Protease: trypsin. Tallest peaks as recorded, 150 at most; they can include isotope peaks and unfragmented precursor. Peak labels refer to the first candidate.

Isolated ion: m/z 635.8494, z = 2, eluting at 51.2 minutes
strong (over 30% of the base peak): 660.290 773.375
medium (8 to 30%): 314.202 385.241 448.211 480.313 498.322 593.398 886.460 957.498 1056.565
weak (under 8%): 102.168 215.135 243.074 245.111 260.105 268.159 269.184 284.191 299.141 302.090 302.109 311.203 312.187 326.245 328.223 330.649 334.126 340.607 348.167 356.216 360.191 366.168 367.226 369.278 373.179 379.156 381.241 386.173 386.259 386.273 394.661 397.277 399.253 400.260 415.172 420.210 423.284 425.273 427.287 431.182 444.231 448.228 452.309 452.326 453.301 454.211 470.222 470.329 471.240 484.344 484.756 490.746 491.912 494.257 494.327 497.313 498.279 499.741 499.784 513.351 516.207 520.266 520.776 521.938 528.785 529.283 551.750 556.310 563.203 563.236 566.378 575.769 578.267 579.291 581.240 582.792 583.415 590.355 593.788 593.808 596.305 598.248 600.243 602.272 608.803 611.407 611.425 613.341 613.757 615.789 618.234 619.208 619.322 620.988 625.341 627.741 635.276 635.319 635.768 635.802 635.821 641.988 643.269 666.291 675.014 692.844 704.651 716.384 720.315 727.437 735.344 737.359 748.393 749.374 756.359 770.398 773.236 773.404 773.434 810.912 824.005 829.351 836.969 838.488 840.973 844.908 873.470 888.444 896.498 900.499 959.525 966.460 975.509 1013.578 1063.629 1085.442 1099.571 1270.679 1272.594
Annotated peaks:
- 448.211: y4
- 563.236: y5 +D
- 660.290: y6 +P
- 330.649: y6^2
- 773.375: y7 +L
- 886.460: y8 +L
- 957.498: y9 +A
- 1056.565: y10 +V
- 528.785: y10^2
- 215.135: b2 +TI
- 314.202: b3 +V
- 385.241: b4 +A
- 498.322: b5 +L
- 611.407: b6 +L
- 431.182: y4-17
- 643.269: y6-17
- 756.359: y7-17
- 520.266: y10-17^2
- 367.226: b4-18
- 480.313: b5-18
- 593.398: b6-18
- 470.329: a5
- 583.415: a6
- 397.277: int(IVAL)
- 529.283: y10^2 13C
Proposed peptide: TIVALLPDTGDR (high)
Modifications: none
Monoisotopic mass: 1269.6929 Da
Error: -6.8 ppm
Explained intensity: 75%
Neutral mass: 1269.684 Da
Order not fixed by the main ion series: T1-I2, T9-R12